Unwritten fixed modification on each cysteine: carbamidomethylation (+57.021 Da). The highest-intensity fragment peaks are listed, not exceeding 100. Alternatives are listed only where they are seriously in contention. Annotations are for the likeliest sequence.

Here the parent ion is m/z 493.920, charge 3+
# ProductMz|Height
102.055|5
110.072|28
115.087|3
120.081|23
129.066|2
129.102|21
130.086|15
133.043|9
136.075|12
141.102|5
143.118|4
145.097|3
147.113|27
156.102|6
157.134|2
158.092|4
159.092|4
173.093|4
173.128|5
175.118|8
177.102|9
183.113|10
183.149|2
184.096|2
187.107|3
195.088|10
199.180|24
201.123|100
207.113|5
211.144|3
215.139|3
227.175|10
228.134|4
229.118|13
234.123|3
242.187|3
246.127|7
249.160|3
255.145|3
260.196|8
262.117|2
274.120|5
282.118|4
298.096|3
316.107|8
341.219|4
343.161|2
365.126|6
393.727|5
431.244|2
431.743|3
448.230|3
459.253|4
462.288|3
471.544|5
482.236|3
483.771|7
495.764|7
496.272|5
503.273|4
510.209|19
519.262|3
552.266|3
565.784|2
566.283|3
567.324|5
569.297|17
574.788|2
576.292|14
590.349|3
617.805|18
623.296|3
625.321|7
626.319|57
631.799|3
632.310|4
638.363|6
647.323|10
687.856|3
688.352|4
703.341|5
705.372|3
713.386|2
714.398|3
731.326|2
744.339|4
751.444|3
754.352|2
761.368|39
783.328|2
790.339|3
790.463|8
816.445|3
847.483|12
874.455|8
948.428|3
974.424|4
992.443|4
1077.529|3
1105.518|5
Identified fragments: 102.055 E immonium, 120.081 F immonium, 129.102 y1-18, 130.086 y1-17, 147.113 y1, 201.123 a2, 229.118 b2, 242.187 y2-18, 260.196 y2, 343.161 b3, 431.244 y8^2, 462.288 y4, 495.764 y9^2, 569.297 y10^2, 617.805 y11-17^2, 626.319 y11^2, 688.352 y7-17, 705.372 y7
Leading candidate: DLNFERGGETTLK
Probability: 0.99
Molecular formula: C63H102N18O23
Calculated mass: 1478.7365 Da
Intensity explained: 41%
Cleavages seen: 8 of 12
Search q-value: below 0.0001
Measured neutral mass: 1478.738 Da
Order not shown by the fragments: D1-L2, G7-E9
Likely co-fragmented peptide: ILNAGAWSR [z=2] - 175.118 y1, 227.175 b2, 341.219 b3, 448.230 y3, 576.292 y5, 647.323 y6, 761.368 y7, 874.455 y8

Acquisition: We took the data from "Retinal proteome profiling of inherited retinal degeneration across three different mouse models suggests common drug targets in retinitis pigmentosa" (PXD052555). The sample was taken from Mus musculus. Enzyme: trypsin. Instrument and fragmentation method: Q Exactive, HCD.